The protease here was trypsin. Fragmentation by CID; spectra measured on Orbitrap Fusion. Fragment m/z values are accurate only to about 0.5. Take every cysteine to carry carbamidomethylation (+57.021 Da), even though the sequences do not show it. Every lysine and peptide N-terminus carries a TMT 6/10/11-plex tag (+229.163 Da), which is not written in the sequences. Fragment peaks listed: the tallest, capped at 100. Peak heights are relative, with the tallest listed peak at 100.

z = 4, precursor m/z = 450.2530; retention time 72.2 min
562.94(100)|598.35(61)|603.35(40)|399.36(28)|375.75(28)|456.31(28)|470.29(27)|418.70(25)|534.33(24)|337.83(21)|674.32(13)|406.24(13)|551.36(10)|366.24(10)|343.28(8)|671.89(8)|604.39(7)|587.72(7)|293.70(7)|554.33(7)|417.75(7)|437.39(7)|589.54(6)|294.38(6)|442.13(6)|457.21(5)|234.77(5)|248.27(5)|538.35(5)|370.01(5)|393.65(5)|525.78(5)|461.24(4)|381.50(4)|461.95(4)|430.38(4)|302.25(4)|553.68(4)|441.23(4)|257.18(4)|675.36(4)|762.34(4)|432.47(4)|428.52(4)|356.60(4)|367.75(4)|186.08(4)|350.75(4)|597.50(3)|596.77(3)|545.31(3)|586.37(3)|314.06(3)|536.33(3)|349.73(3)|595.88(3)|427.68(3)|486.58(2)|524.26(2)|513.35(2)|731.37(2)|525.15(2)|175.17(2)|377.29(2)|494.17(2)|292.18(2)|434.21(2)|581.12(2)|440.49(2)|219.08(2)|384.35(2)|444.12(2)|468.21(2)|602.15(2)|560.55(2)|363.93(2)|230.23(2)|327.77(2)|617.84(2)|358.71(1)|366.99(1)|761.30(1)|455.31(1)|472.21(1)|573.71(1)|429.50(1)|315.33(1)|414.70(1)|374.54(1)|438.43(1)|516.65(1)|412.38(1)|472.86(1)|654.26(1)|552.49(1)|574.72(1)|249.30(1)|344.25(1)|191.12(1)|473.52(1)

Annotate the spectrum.
175.17 is y1; 406.24 is y6(2+); 470.29 is y7(2+); 534.33 is y8(2+); 562.94 is y9(2+); 375.75 is y9(3+); 598.35 is y10(2+); 399.36 is y10(3+); 343.28 is b1; 456.31 is b2; 603.35 is b3; 674.32 is b4; 337.83 is b4(2+); 731.37 is b5; 366.24 is b5(2+); 457.21 is b2 M+1; 604.39 is b3 M+1; 675.36 is b4 M+1

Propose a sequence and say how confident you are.
LIFAGQQLDDHRR (99%)

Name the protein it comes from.
von Willebrand factor type A domain (PAPYR_1358, A0ABQ8USR7), residues 720 to 732.

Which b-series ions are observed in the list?
b1, b2, b3, b4 and b5.